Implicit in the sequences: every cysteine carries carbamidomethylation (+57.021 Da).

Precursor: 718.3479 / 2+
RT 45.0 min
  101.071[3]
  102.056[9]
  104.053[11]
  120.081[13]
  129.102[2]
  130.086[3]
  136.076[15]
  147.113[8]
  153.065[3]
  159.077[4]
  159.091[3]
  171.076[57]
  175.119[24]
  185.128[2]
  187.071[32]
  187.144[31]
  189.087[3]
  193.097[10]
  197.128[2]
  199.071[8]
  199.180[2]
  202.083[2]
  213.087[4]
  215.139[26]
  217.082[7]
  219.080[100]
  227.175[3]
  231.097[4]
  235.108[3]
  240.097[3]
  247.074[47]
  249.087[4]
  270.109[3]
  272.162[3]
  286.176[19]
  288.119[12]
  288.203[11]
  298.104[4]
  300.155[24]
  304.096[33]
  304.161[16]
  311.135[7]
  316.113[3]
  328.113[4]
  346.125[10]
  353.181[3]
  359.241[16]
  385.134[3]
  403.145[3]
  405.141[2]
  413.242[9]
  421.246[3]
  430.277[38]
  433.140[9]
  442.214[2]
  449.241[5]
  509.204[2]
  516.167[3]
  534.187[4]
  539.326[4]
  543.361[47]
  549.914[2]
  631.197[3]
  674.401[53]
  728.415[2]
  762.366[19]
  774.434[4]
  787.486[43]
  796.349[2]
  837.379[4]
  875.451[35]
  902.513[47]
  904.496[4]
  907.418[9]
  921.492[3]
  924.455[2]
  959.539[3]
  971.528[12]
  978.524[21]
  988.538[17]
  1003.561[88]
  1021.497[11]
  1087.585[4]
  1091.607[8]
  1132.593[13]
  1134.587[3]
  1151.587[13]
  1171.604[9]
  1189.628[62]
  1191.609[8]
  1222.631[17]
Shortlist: {"DMGETDLMLAALR": "99%"}
Modifications: none
Elemental formula: C59H102N16O21S2
Theoretical neutral mass: 1434.6847 Da
Backbone bonds with an ion: 11 of 12
From protein: Protein unc-45 homolog A (UNC45A, Q9H3U1)
Organism: Homo sapiens
Observed mass: 1434.681 Da
Order not fixed by the main ion series: D1-M2
Fragment ions: a2 at 219.080; y9 at 1003.561; y11 at 1189.628; y6 at 674.401; y8 at 902.513; y5 at 543.361; b2 at 247.074; y7 at 787.486; y4 at 430.277; b3 at 304.096; internal GE at 187.071; y1 at 175.119; y3 at 359.241; internal GET at 288.119; M immonium at 104.053; y2 at 288.203; internal ETD at 346.125; b4 at 433.140; E immonium at 102.056; y11-H2O at 1171.604; internal TD-H2O at 199.071; internal TD at 217.082; internal ET-H2O at 213.087; internal GE-CO at 159.077; internal ET at 231.097; internal ETD-H2O at 328.113; b5 at 534.187; b6-H2O at 631.197; internal GETD at 403.145; internal TD-CO at 189.087; internal GET-H2O at 270.109; a4 at 405.141; internal LA at 185.128
Another precursor seems to contribute: TLAYIITELDER (2+, m/z 718.88): b2 at 215.139; b3 at 286.176; y2 at 304.161; b4 at 449.241; y6 at 762.366; y7 at 875.451; y9 at 1151.587; y10 at 1222.631

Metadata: Origin (species): Homo sapiens. Conditions of this sample: run type: fraction series; strain: Hep3B; material: cells; health: hepatocellular carcinoma; method: Q Exactive, data-dependent LC-MS/MS; fraction: fraction 5. For these spectra the fragmentation method was HCD.